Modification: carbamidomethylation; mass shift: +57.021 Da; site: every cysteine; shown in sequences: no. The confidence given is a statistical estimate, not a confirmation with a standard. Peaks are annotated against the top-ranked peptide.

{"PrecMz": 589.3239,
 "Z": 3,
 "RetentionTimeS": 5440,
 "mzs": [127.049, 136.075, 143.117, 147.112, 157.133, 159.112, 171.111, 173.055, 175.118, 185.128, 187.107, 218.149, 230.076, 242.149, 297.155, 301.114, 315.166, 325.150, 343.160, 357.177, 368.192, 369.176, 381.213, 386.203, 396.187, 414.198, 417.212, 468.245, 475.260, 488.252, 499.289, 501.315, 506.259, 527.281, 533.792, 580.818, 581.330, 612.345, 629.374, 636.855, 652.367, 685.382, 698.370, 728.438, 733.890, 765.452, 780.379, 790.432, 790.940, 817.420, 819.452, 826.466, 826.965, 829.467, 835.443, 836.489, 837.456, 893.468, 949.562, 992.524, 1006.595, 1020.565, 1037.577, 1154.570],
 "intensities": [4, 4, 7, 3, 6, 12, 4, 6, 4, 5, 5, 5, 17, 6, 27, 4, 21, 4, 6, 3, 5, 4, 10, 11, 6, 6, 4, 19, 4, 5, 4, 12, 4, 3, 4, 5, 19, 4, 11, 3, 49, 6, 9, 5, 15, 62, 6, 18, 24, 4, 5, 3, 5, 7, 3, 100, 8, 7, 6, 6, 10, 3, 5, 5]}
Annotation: y1 (175.118); y8²⁺ (533.792); y11²⁺ (698.370); y12²⁺ (733.890); y13²⁺ (790.432); b2 (187.107); a2 (159.112); y13²⁺ iso1 (790.940)
Putative peptide: SVLATLDEREHQVIR - good
PTMs: none
Calculated monoisotopic mass: 1764.9482 Da
Precursor mass error: +0.9 ppm
Matched intensity: 14%
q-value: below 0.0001
From protein: RNA polymerase sigma factor SigB (sigB, P9WGI5)
Organism: Mycobacterium tuberculosis
Residues whose order the peaks leave open: S1-V2, T5-D7, E8-I14
Likely interfering peptide: GDGLALALSYAK, 2+, precursor 589.82. Ions: y1 (147.112); b2 (173.055); y2 (218.149); b3 (230.076); b4 (343.160); y3 (381.213); b5 (414.198); y4 (468.245); b6 (527.281); y5 (581.330); y6 (652.367); y7 (765.452); y8 (836.489); y10 (1006.595)

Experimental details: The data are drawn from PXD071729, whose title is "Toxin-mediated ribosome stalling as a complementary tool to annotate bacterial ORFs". Biological source: Mycobacterium tuberculosis H37Rv. Protease used: trypsin. The peptides were measured on Orbitrap Eclipse.